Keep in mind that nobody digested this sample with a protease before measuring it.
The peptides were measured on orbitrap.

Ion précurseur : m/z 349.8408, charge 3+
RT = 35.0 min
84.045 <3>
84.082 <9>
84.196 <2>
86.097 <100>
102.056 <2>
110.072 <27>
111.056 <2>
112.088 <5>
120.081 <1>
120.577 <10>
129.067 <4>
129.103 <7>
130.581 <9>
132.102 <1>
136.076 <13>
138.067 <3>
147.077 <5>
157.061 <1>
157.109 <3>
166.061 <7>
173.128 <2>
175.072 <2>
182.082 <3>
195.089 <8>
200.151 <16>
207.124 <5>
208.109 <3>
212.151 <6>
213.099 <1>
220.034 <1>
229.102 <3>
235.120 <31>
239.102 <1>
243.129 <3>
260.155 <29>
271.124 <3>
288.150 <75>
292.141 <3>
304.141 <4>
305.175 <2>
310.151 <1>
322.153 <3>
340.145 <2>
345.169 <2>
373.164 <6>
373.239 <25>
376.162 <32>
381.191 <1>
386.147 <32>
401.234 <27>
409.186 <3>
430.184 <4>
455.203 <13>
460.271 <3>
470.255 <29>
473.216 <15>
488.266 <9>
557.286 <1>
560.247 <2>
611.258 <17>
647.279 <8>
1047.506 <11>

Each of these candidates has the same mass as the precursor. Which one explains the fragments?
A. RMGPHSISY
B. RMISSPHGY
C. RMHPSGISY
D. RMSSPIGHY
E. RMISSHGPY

B (RMISSPHGY). The b and y ion matches total 3 for A, 9 for B, 2 for C, 3 for D and 7 for E.

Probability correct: 99%
Matched peaks:
182.082	y1
239.102	y2
376.162	y3
473.216	y4
560.247	y5
647.279	y6
288.150	b2
401.234	b3
488.266	b4
455.203	y4-H2O
271.124	b2-NH3
470.255	b4-H2O
557.286	b5-H2O
260.155	a2
373.239	a3
460.271	a4
1047.506	prec
147.077	int. SS-CO
157.061	int. SS-H2O
175.072	int. SS
195.089	int. HG
207.124	int. PH-CO
235.120	int. PH
292.141	int. PHG
304.141	int. SPH-H2O
322.153	int. SPH
409.186	int. SSPH
86.097	imm L/I
110.072	imm H
112.088	imm R-NH3
136.076	imm Y